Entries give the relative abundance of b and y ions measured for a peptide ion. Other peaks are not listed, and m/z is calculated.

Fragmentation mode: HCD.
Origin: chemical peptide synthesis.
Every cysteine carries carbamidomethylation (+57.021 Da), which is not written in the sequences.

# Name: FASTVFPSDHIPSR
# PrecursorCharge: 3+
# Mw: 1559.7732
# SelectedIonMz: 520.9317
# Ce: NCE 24
m/z | Intensität | Zuordnung
671.841 | 100 | y12²⁺
528.267 | 47 | y9²⁺
219.113 | 38 | b2
454.733 | 29 | y8²⁺
908.458 | 23 | y8
577.801 | 21 | y10²⁺
707.360 | 19 | y13²⁺
628.325 | 18 | y11²⁺
359.204 | 14 | y3
306.145 | 6 | b3
1055.527 | 6 | y9
609.347 | 3 | y5
305.177 | 2 | y5²⁺
406.206 | 2 | y7²⁺
472.288 | 2 | y4
506.261 | 2 | b5
811.406 | 2 | y7

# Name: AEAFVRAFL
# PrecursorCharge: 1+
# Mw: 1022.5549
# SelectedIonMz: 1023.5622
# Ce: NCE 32
m/z | Intensität | Zuordnung
823.482 | 100 | y7
674.362 | 45 | b6
272.124 | 43 | b3
419.193 | 31 | b4
892.468 | 15 | b8
201.087 | 13 | b2
506.309 | 12 | y4
745.399 | 11 | b7
518.261 | 10 | b5
605.377 | 10 | y5

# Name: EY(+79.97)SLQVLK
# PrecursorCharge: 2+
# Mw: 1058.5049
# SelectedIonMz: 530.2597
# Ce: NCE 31
m/z | Intensität | Zuordnung
260.197 | 100 | y2
147.113 | 83 | y1
359.265 | 78 | y3
687.440 | 53 | y6
487.324 | 47 | y4
600.408 | 22 | y5
373.080 | 10 | b2
930.470 | 10 | y7
701.254 | 8 | b5
460.112 | 6 | b3
800.323 | 5 | b6

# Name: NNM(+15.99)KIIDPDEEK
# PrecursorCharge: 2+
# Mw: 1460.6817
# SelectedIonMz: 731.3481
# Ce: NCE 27
m/z | Intensität | Zuordnung
617.278 | 100 | y5
845.389 | 71 | y7
958.473 | 41 | y8
732.305 | 39 | y6
674.327 | 23 | y11²⁺
504.223 | 16 | b4
730.392 | 14 | b6
276.155 | 10 | y2
405.198 | 9 | y3
147.113 | 6 | y1
1186.541 | 4 | b10
520.225 | 3 | y4

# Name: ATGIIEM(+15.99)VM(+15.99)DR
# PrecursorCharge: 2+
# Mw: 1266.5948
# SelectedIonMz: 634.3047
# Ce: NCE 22
m/z | Intensität | Zuordnung
925.412 | 100 | y7
812.328 | 59 | y6
343.198 | 44 | b4
548.262 | 34 | y9²⁺
230.114 | 23 | b3
1095.517 | 19 | y9
456.282 | 16 | b5
683.285 | 15 | y5
585.324 | 14 | b6
173.092 | 11 | b2
463.210 | 10 | y7²⁺
536.250 | 8 | y4
437.181 | 7 | y3
519.752 | 6 | y8²⁺
175.119 | 5 | y1
831.428 | 4 | b8

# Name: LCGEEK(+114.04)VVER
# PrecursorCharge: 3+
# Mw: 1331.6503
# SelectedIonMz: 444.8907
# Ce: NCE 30
m/z | Intensität | Zuordnung
403.230 | 100 | y3
502.298 | 79 | y4
304.162 | 32 | y2
175.119 | 26 | y1
274.122 | 24 | b2
610.290 | 22 | y9²⁺
501.764 | 13 | y7²⁺
530.275 | 9 | y8²⁺
744.436 | 9 | y5
873.479 | 9 | y6
460.186 | 7 | b4
372.722 | 6 | y5²⁺
589.229 | 5 | b5
331.143 | 4 | b3
437.243 | 4 | y6²⁺
831.367 | 3 | b6
1002.521 | 3 | y7
416.187 | 2 | b6²⁺
1059.543 | 2 | y8
202.119 | 1 | y3²⁺
251.653 | 1 | y4²⁺